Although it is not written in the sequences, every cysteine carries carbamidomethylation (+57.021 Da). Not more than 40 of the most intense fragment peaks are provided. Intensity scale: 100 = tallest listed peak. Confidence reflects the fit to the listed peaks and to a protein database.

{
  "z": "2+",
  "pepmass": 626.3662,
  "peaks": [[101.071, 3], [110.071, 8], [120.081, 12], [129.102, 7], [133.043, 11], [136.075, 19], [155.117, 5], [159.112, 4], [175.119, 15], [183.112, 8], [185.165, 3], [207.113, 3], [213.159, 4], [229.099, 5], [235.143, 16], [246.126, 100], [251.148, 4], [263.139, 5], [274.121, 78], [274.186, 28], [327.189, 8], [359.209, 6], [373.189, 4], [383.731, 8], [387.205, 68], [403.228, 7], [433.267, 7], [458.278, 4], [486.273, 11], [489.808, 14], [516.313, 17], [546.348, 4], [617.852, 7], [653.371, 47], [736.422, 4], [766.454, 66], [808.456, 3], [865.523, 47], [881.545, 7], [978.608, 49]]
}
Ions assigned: 175.119 = y1 +R, 274.186 = y2 +V, 403.228 = y3 +E, 516.313 = y4 +L, 653.371 = y5 +H, 327.189 = y5(2+), 766.454 = y6 +L, 383.731 = y6(2+), 865.523 = y7 +V, 433.267 = y7(2+), 978.608 = y8 +L, 489.808 = y8(2+), 546.348 = y9(2+) +L, 274.121 = b2 +CL, 387.205 = b3 +L, 486.273 = b4 +V, 736.422 = b6 +LH, 133.043 = a1, 246.126 = a2, 359.209 = a3, 458.278 = a4, 617.852 = prec-NH3(2+), 185.165 = int LV-CO, 213.159 = int LV, 251.148 = int LH, 110.071 = Imm-H
Plausible peptides:
1) CLLVLHLEVR, 99%
Modified residues: only the fixed ones
Monoisotopic mass: 1250.7169 Da
Cleavages seen: 9 of 9
From protein: Exocyst complex component 4 (EXOC4, Q96A65)
Position in protein: 774-783
Organism: Homo sapiens
Order not fixed by the main ion series: none

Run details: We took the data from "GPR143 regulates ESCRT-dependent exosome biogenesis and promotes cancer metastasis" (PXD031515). In terms of species, the sample is from Homo sapiens. Acquisition instrument: Q Exactive.